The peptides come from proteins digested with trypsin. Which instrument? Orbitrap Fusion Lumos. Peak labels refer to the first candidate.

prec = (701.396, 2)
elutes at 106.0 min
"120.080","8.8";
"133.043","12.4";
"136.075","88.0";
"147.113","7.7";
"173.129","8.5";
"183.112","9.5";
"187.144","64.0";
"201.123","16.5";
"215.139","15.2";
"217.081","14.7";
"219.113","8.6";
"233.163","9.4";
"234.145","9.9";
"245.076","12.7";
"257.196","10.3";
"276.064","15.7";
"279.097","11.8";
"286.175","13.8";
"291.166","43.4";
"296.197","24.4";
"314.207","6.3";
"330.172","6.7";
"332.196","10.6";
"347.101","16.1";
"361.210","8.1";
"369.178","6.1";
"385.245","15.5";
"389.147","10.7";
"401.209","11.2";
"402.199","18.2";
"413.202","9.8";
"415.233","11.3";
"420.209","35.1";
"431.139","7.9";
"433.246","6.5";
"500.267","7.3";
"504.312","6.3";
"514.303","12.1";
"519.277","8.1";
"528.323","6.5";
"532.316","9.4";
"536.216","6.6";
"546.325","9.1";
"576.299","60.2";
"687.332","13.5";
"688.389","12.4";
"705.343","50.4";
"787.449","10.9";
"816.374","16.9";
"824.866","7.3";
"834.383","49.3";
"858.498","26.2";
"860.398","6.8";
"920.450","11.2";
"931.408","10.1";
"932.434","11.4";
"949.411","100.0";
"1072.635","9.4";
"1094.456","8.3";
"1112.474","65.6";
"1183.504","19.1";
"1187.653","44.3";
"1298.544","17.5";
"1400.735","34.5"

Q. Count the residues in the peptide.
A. Its length is 13 residues.

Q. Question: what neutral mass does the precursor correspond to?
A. 1400.777 Da, which is the difference m/z − 1.00728 multiplied by 2.

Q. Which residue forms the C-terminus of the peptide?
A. Lysine [K].

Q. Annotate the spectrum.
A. {"y1": 147.113, "y3": 361.210, "y6": 688.389, "y7": 787.449, "y8": 858.498, "y10": 1072.635, "y11": 1187.653, "b2": 215.139, "b3": 330.172, "b4-H2O": 413.202, "a2": 187.144}

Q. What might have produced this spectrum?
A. TIDTLAVDVLDVK 0.99
Probably mixed in: VTLAFLC(+57.02)DAYDEEGVEGSK (3+, m/z 701.66): b2 201.123, y2 234.145, y3 291.166, b3 314.207, b4 385.245, y4 420.209, y5 519.277, b5 532.316, y6 576.299, y7 705.343, y8 834.383, b8 920.450, y9 949.411, y10 1112.474, y12 1298.544